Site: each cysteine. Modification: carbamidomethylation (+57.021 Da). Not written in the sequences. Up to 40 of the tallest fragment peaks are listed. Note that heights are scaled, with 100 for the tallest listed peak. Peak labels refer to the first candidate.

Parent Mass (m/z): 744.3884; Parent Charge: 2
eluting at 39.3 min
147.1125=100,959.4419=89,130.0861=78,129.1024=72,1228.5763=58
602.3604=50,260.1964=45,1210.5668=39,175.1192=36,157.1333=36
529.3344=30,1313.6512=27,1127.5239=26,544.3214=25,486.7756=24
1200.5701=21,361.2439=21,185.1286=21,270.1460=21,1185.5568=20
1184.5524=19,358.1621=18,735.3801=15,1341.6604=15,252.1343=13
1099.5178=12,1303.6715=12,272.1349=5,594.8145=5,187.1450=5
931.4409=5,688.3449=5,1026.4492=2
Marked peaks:
147.1125  y1 +K
260.1964  y2 +I
361.2439  y3 +T
529.3344  y5 +PA
486.7756  y9^2
594.8145  y11^2 +TD
185.1286  b2 +LA
959.4419  b9
1127.5239  b11 +PA
1228.5763  b12 +T
1341.6604  b13 +I
129.1024  y1-H2O
130.0861  y1-NH3
1210.5668  b12-H2O
157.1333  a2
931.4409  a9
735.3801  p-H2O^2
252.1343  int. PAT-H2O
270.1460  int. PAT
Sequence: LADTDSRAEPATIK (prob. 99%)
Formula: C62H106N18O24
Mass error: -0.3 ppm
Matched intensity: 73%
Bond coverage: 7 of 13
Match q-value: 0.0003
Protein: Uncharacterized protein (AXX17_At5g59260, A0A178UCX7)
Order not fixed by the main ion series: L1-A2, T4-D5, S6-E9, P10-A11

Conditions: Biological source: Arabidopsis thaliana. Sample details: strain: Col-0; material: roots; treatment: naphthyl acetic acid; dose: 5 µM; time: 3 days after treatment (17 days growth); medium: 0.3x Murashige and Skoog, 1% sucrose, liquid; extract: anti-GFP co-immunoprecipitation of crosslinked microsomes. Cleavage enzyme: trypsin. Mass spectrometer: Q Exactive.